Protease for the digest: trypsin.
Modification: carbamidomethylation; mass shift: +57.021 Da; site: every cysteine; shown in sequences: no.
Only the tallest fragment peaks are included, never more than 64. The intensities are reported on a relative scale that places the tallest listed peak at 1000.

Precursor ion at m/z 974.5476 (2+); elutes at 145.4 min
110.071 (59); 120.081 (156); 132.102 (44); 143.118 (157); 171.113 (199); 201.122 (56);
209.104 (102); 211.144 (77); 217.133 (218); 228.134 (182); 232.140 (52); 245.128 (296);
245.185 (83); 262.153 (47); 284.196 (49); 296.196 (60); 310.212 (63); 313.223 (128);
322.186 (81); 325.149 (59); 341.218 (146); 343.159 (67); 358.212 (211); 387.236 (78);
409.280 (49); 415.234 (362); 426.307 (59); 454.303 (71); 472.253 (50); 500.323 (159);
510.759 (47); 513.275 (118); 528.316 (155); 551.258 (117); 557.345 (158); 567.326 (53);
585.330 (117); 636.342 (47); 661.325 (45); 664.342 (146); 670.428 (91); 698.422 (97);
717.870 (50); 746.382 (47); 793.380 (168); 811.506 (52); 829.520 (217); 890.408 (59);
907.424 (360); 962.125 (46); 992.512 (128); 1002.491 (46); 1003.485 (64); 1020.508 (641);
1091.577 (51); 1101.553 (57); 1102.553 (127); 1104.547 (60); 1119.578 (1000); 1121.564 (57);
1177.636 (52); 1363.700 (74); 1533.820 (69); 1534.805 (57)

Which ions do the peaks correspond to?
132.102,y1 +L
245.185,y2 +L
829.520,y8
209.104,b2 +AH
322.186,b3 +L
551.258,b5 +ND
664.342,b6 +L
793.380,b7 +E
907.424,b8 +N
1020.508,b9 +I
510.759,b9++
1119.578,b10 +V
1363.700,b12 +PF
1533.820,b14 +LG
284.196,y3-H2O
890.408,b8-NH3
1002.491,b9-H2O
1003.485,b9-NH3
1102.553,b10-NH3
636.342,a6
992.512,a9
1091.577,a10
143.118,LG-CO internal
171.113,LG internal
217.133,PF-CO internal
228.134,LN internal
245.128,PF internal
310.212,IVP internal
341.218,LGIG internal
343.159,LND internal
358.212,PFL internal
415.234,PFLG internal
528.316,PFLGI internal
110.071,immonium H
120.081,immonium F

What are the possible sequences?
AHLNDLENIVPFLGIGLL
Assignment confidence: 99%